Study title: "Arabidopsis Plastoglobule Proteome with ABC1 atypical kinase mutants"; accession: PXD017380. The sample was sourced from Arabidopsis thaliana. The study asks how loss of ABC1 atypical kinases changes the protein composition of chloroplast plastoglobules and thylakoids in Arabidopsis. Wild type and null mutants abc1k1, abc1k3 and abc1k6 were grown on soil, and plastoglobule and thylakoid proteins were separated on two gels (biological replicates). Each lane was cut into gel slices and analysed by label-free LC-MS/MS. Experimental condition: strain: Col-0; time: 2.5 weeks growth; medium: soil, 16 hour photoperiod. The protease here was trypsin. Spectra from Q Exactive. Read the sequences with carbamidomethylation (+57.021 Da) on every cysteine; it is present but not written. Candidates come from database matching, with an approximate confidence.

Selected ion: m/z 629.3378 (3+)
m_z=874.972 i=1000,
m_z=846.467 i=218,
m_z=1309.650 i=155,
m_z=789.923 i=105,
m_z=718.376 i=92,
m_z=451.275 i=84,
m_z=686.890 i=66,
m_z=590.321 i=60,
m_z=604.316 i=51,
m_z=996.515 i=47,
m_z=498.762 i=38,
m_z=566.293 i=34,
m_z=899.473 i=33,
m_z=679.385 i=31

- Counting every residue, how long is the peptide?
  Residue count: 16.

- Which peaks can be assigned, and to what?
  y3 +LYR = 451.275 | y4 +D = 566.293 | y5 +L = 679.385 | y7 +GY = 899.473 | y8 +P = 996.515 | y8++ = 498.762 | y11 +PES = 1309.650 | y13++ +IR = 789.923 | y14++ +L = 846.467 | y15++ +G = 874.972 | b11++ = 604.316 | b13++ +LD = 718.376

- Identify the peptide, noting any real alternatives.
  HGLIRPESPGYLDLYR [0.99]